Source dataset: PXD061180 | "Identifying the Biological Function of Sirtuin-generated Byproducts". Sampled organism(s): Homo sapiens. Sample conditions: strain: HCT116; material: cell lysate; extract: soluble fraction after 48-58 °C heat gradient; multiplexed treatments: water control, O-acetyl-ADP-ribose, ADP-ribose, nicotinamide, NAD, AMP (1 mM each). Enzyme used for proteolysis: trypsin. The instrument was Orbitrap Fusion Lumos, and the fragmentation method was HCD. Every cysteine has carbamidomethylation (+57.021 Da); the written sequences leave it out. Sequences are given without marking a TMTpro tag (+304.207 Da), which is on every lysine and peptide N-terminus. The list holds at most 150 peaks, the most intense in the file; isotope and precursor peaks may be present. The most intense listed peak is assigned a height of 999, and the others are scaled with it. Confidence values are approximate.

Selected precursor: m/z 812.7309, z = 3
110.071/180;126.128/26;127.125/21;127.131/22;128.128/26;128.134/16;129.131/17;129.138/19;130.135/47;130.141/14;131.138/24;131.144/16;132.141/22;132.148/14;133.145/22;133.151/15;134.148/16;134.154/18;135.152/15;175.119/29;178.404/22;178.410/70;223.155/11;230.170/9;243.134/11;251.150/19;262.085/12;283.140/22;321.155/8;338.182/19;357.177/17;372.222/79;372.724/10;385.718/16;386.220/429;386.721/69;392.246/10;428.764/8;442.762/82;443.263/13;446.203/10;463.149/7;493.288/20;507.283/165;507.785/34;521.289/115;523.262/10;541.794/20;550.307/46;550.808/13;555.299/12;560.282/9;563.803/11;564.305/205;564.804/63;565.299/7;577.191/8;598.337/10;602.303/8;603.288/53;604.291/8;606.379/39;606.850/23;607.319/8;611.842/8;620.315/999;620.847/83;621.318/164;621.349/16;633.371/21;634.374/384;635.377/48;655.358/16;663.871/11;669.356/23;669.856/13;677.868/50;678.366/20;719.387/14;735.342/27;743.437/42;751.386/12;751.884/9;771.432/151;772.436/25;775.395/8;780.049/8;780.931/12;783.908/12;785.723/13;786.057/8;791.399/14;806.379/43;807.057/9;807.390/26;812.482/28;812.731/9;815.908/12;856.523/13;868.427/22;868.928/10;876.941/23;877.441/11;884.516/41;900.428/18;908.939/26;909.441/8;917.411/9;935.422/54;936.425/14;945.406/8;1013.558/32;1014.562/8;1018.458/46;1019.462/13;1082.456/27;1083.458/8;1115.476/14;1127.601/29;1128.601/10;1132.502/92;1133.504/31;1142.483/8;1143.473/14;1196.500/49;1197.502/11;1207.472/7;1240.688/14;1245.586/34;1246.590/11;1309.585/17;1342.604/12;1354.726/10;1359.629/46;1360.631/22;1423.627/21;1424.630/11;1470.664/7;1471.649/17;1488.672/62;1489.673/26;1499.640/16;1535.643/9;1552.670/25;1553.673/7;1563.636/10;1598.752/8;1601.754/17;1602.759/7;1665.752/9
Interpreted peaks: 620.315 y5 | 386.220 b4 2+ | 634.374 b3 | 564.305 b7 2+ | 110.071 imm H | 507.283 b6 2+ | 621.318 y5 isotope | 771.432 b4 | 521.289 b2 | 1132.502 y10-CH4SO | 620.847 b8 2+ | 442.762 b5 2+ | 386.721 b4 2+ isotope | 564.804 b7 2+ isotope | 1488.672 y13-CH4SO | 935.422 y8 | 603.288 y5-NH3 | 677.868 b9 2+ | 1196.500 y10 | 635.377 b3 isotope | 130.135 reporter ion | 1018.458 y9-CH4SO | 1359.629 y12-CH4SO | 806.379 y7 | 743.437 a4 | 884.516 b5 | 606.379 a3 | 507.785 b6 2+ isotope | 1245.586 y11-CH4SO | 1013.558 b6 | 1133.504 y10-CH4SO isotope | 175.119 y1 | 1127.601 b7 | 1082.456 y9 | 735.342 y6 | 908.939 b13 2+ | 1489.673 y13-CH4SO isotope | 126.128 reporter ion | 128.128 reporter ion | 772.436 b4 isotope | 1552.670 y13 | 131.138 reporter ion | 669.356 b9-NH3 2+ | 1360.631 y12-CH4SO isotope | 132.141 reporter ion | 127.131 reporter ion | 133.145 reporter ion | 283.140 internal PGQ | 127.125 reporter ion | 1423.627 y12 | 678.366 b9 2+ isotope | 338.182 y2 | 251.150 internal LH | 129.138 reporter ion | 134.154 reporter ion | 900.428 b13-NH3 2+ | 357.177 internal IEN | 1601.754 y14-CH4SO | 1309.585 y11 | 129.131 reporter ion | 128.134 reporter ion | 131.144 reporter ion | 621.349 b8 2+ isotope | 134.148 reporter ion | 133.151 reporter ion | 135.152 reporter ion | 1240.688 b8 | 130.141 reporter ion | 791.399 prec-CH4SO 3+ | 936.425 y8 isotope | 132.148 reporter ion | 669.856 b9-NH3 2+ isotope | 1019.462 y9-CH4SO isotope | 443.263 b5 2+ isotope | 856.523 a5 | 751.386 b10 2+ | 555.299 b7-H2O 2+ | 815.908 b11 2+ | 262.085 internal NM(ox) | 1424.630 y12 isotope | 1197.502 y10 isotope | 223.155 internal LH-CO | 243.134 internal EL | 1246.590 y11-CH4SO isotope | 523.262 y4 | 1128.601 b7 isotope | 392.246 b1 | 1354.726 b9 | 446.203 internal PGQY | 1665.752 y14 | 917.411 y8-H2O | 812.731 prec 3+ | 1535.643 y13-NH3 | 751.884 b10 2+ isotope | 604.291 y5-NH3 isotope | 611.842 b8-H2O 2+ | 321.155 y2-NH3 | 909.441 b13 2+ isotope | 1083.458 y9 isotope | 1014.562 b6 isotope | 463.149 internal M(ox)EAD | 1602.759 y14-CH4SO isotope | 1553.673 y13 isotope
Putative peptide: SELHIENLNM(ox)EADPGQYR, 99%
Modifications: oxidation on M10; Monoisotopic mass: 2435.1712 Da; Precursor error: -0.1 ppm; Bond coverage: 16 of 17; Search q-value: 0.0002; Neutral mass: 2435.171 Da; Order not fixed by the main ion series: G15-Q16